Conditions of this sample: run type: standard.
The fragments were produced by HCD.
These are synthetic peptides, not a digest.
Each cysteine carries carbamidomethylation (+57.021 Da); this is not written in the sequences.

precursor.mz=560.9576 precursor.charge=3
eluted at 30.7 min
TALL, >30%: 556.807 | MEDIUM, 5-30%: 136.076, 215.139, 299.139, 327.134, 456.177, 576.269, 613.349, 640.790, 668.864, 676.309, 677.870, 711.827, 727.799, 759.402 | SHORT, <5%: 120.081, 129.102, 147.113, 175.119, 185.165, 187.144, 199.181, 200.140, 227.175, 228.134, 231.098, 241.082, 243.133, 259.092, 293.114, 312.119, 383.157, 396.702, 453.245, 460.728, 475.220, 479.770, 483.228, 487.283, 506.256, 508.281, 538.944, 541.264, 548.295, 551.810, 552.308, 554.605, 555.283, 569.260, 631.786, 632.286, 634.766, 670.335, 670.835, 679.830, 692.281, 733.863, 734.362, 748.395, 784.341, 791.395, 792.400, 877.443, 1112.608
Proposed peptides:
1) YYEIPGPINKTTER | almost certain, 99%
Elemental formula: C76H117N19O24
Calculated monoisotopic mass: 1679.8519 Da
Explained intensity: 70%
Measured neutral mass: 1679.851 Da
Labelled peaks:
y10++ 556.807
y12++ 677.870
a2 299.139
imm(Y) 136.076
b3 456.177
y11++ 613.349
b2 327.134
y13++ 759.402
internal EI-CO 215.139
y12-H2O++ 668.864
y8++ 479.770
y9++ 508.281
y10 1112.608
b4 569.260
internal YE 293.114
y10-NH3++ 548.295
a4 541.264
y1 175.119
y6 748.395
p-NH3+++ 555.283
internal TE 231.098
internal EI 243.133
y4 506.256
internal IN-CO 200.140
internal IN 228.134